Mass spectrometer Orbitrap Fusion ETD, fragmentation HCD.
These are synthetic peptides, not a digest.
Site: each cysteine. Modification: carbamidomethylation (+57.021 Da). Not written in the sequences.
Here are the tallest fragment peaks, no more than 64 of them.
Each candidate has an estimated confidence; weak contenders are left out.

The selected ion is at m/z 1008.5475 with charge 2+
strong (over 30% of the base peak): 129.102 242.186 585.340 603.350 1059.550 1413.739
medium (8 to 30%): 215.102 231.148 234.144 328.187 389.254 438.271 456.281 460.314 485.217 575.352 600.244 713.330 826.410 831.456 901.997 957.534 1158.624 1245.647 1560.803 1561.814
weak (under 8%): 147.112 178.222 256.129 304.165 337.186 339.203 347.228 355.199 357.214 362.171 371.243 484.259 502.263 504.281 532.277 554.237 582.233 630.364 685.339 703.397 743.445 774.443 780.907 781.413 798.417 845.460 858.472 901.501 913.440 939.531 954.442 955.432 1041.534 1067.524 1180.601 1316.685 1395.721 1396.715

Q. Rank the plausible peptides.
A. VDLKFPASVPMGAQDLISK
Reliability: secure

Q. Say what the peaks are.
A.
129.10: y1-H2O
147.11: y1
215.10: b2
234.14: y2
242.19: internal-LK
256.13: internal-PAS
328.19: b3
347.23: y3
355.20: internal-PASV
357.21: internal-DLK
389.25: internal-LKF
438.27: b4-H2O
456.28: b4
460.31: y4
485.22: internal-PMGAQ
504.28: internal-DLKF
575.35: a5
585.34: b5-H2O
600.24: internal-PMGAQD
603.35: b5
703.40: y6
774.44: y7
780.91: y15^2
781.41: y15^2 M+1
831.46: y8
858.47: b8
901.50: y17^2
939.53: b9-H2O
957.53: b9
1041.53: y10-H2O
1059.55: y10
1158.62: y11
1245.65: y12
1316.69: y13
1395.72: y14-H2O
1396.72: y14-NH3
1413.74: y14
1560.80: y15
1561.81: y15 M+1

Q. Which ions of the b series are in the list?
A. b2, b3, b4, b5, b8 and b9.